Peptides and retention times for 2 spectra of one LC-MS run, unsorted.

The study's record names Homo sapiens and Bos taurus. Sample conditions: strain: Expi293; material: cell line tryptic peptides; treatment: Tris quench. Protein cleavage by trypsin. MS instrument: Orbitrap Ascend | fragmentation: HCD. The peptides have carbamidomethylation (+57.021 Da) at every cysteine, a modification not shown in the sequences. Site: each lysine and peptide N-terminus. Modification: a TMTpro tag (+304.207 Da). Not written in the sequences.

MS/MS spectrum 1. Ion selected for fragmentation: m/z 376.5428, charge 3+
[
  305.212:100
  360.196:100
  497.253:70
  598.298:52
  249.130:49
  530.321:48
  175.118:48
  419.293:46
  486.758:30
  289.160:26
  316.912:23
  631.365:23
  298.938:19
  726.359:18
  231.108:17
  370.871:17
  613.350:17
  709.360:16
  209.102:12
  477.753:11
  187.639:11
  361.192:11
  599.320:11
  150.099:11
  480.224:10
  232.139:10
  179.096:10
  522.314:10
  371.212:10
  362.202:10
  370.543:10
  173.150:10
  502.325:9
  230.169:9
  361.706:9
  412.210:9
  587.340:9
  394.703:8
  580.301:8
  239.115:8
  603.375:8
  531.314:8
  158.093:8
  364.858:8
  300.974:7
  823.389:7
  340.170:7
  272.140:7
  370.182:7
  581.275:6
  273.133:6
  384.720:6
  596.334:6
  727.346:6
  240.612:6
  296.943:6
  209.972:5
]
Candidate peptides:
- PQTHANR 0.99
Matched peaks:
| m/z | ion |
|---|---|
| 305.212 | intact tag |
| 360.196 | y3 |
| 497.253 | y4 |
| 598.298 | y5 |
| 249.130 | y4++ |
| 530.321 | b2 |
| 175.118 | y1 |
| 289.160 | y2 |
| 631.365 | b3 |
| 726.359 | y6 |
| 370.871 | p-NH3+++ |
| 613.350 | b3-H2O |
| 209.102 | internal HA |
| 480.224 | y4-NH3 |
| 370.543 | p-H2O+++ |
| 502.325 | a2 |
| 603.375 | a3 |
| 158.093 | y1-NH3 |
| 581.275 | y5-NH3 |
| 384.720 | b4++ |
RT (min): 21.8

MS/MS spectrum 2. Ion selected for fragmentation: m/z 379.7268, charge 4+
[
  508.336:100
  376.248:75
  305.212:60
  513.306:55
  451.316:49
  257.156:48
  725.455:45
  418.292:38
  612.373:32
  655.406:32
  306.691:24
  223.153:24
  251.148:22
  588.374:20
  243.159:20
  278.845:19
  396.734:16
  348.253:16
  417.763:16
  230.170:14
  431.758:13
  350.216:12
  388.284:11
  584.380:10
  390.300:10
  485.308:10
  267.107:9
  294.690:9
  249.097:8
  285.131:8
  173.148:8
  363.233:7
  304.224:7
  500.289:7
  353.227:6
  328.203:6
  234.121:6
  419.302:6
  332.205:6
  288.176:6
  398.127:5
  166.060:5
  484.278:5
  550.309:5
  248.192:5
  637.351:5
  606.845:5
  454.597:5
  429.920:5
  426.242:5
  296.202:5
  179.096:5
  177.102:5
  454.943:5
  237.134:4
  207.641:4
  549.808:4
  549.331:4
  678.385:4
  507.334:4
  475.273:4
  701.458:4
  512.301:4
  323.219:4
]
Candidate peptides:
- LMEHIHK 0.99
Matched peaks:
| m/z | ion |
|---|---|
| 305.212 | intact tag |
| 451.316 | y1 |
| 418.292 | b1 |
| 588.374 | y2 |
| 390.300 | a1 |
| 294.690 | y2++ |
| 484.278 | y5++ |
| 550.309 | y6++ 13C |
| 549.808 | y6++ |
| 549.331 | b2 |
| 678.385 | b3 |
| 475.273 | y5-H2O++ |
| 701.458 | y3 |
RT (min): 41.4